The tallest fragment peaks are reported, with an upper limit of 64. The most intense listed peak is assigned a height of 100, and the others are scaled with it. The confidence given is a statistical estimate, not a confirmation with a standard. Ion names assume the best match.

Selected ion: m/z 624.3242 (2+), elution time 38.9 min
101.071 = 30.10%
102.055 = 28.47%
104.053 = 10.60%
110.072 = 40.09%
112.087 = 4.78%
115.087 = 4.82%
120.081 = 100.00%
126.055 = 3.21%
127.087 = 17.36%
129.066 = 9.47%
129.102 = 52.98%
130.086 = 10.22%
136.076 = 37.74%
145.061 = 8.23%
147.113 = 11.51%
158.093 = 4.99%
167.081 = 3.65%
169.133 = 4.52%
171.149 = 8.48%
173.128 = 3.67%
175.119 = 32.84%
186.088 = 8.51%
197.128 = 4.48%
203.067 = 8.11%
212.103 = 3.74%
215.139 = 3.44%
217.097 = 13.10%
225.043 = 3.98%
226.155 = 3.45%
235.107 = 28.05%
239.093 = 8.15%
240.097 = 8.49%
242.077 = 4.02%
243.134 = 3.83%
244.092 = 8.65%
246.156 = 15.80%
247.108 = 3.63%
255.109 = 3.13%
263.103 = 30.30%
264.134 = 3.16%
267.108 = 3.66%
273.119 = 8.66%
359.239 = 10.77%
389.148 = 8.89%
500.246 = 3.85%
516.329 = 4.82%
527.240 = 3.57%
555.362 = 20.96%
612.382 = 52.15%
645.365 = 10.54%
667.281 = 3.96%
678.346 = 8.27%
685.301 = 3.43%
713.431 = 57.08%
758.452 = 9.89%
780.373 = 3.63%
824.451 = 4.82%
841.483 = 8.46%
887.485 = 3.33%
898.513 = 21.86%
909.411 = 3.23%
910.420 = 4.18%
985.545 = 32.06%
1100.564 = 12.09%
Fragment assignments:
- 120.08: immonium F
- 713.43: y(7)+
- 612.38: y(6)+
- 175.12: y(1)+
- 985.55: y(10)+
- 263.10: b(2)+
- 101.07: immonium Q
- 235.11: a(2)+
- 898.51: y(9)+
- 555.36: y(5)+
- 246.16: y(2)+
- 1100.56: y(11)+
- 359.24: y(3)+
- 389.15: b(4)-H2O+
- 273.12: internal-SGQ
- 186.09: internal-GQ
- 841.48: y(8)+
- 145.06: internal-SG
- 203.07: internal-DS
- 158.09: y(1)-NH3+
- 824.45: y(8)-NH3+
- 112.09: immonium R-NH3
- 169.13: internal-PV-CO
- 197.13: internal-PV
- 255.11: internal-SGQ-H2O
Peptide candidates:
  FDSGQTGPVIAR [secure]
PTMs: none
Molecular formula: C54H86N16O18
Monoisotopic mass: 1246.6306 Da
Mass error: +2.6 ppm
Explained intensity: 58%
From protein: CNH domain-containing protein (DPMN_090461, A0A9D4KZR8)
Protein positions: 199-210
Residues the ladder does not order: P8-V9

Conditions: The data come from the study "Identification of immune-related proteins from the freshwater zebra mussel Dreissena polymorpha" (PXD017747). The origin of the sample is Dreissena polymorpha. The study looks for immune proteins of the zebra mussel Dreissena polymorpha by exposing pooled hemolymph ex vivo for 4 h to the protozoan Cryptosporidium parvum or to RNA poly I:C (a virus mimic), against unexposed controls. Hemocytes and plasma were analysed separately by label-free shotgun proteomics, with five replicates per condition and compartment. Protease: trypsin. Analysis was carried out on Q Exactive HF.